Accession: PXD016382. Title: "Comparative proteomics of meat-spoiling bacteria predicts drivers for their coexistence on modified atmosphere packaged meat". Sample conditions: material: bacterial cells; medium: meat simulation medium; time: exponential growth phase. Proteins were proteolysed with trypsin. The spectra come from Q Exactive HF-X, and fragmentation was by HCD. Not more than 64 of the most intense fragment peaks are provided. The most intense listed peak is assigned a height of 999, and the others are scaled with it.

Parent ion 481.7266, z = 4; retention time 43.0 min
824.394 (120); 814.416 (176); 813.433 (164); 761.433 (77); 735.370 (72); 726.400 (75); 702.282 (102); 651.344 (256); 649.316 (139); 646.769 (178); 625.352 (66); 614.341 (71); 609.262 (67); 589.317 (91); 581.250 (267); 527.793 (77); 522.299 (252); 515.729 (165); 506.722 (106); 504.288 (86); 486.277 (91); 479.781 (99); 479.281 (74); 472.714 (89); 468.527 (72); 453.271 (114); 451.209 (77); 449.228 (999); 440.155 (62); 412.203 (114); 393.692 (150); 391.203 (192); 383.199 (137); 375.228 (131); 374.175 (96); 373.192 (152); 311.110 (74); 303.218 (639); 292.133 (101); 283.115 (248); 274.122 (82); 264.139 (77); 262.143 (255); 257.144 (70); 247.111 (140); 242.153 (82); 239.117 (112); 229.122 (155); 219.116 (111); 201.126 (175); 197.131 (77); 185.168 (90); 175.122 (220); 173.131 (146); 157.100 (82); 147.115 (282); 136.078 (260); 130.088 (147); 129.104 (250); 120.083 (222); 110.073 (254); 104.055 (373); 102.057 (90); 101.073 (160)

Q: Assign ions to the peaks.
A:
175.122 → y1 +R
303.218 → y2 +K
649.316 → y5 +C[+57.0215]AD
393.692 → y6²⁺ +H
451.209 → y7²⁺ +D
515.729 → y8²⁺ +E
581.250 → y9²⁺ +M
646.769 → y10²⁺ +M
292.133 → b2 +QY
391.203 → b3 +V
504.288 → b4 +L
506.722 → y8-H2O²⁺
702.282 → y11-NH3²⁺
274.122 → b2-H2O
373.192 → b3-H2O
374.175 → b3-NH3
486.277 → b4-H2O
614.341 → b5-H2O
101.073 → a1
264.139 → a2
102.057 → Imm-E
104.055 → Imm-M
110.073 → Imm-H
136.078 → Imm-Y

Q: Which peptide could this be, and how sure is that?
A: QYVLQMMEDHC[+57.0215]ADKR [very high]
Further peaks fit a co-eluting peptide: M[+15.9949]YEFLDK/2 at m/z 481.23, with y1 147.115, y2 262.143, b2 311.110, y3 375.228, b3 440.155, y4 522.299, y5 651.344